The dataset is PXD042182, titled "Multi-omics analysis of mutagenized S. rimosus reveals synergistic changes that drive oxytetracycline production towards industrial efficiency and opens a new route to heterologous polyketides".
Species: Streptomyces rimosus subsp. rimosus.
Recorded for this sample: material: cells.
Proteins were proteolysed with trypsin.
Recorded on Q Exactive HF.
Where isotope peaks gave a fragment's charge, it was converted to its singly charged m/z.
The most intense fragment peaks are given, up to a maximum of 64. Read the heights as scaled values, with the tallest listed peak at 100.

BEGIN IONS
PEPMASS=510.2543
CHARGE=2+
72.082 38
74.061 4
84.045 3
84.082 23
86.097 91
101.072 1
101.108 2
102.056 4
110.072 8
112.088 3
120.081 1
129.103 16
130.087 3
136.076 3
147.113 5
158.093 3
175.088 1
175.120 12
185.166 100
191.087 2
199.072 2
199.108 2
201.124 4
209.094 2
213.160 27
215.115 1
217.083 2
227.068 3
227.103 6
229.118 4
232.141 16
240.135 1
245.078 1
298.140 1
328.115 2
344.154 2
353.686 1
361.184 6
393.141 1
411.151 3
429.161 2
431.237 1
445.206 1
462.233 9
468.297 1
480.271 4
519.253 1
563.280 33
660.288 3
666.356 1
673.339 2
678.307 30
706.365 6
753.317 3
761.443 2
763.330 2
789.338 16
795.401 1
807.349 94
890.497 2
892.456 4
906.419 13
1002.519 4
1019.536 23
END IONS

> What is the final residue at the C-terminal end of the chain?
Arginine, R.

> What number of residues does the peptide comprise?
9 residues long.

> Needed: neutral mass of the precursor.
1018.494 Da, from (m/z − 1.00728) × 2.

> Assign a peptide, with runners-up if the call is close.
LVEDTTEGR (firm, 99%)

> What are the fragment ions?
* 185.17 = a2
* 807.35 = y7
* 86.10 = Imm-L/I
* 72.08 = Imm-V
* 563.28 = y5
* 678.31 = y6
* 213.16 = b2
* 232.14 = y2
* 789.34 = y7-H2O
* 906.42 = y8
* 175.12 = y1
* 462.23 = y4
* 361.18 = y3
* 102.06 = Imm-E
* 74.06 = Imm-T
* 229.12 = int. VE
* 201.12 = int. VE-CO
* 158.09 = y1-NH3
* 84.05 = Imm-E-H2O
* 112.09 = Imm-R-NH3
* 227.07 = int. ED-H2O
* 217.08 = int. DT
* 344.15 = y3-NH3
* 199.07 = int. DT-H2O
* 245.08 = int. ED
* 445.21 = y4-NH3
* 215.12 = y2-NH3

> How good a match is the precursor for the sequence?
Since the calculated m/z is 510.2538, the error works out to +0.9 ppm.

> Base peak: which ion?
m/z 185.166 corresponds to a2, i.e. the first 2 residues (LV), charge 1+, minus CO.

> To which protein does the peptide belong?
Potassium-transporting ATPase KdpC subunit (kdpC, A0ABY3Z1T3), residues 185 to 193.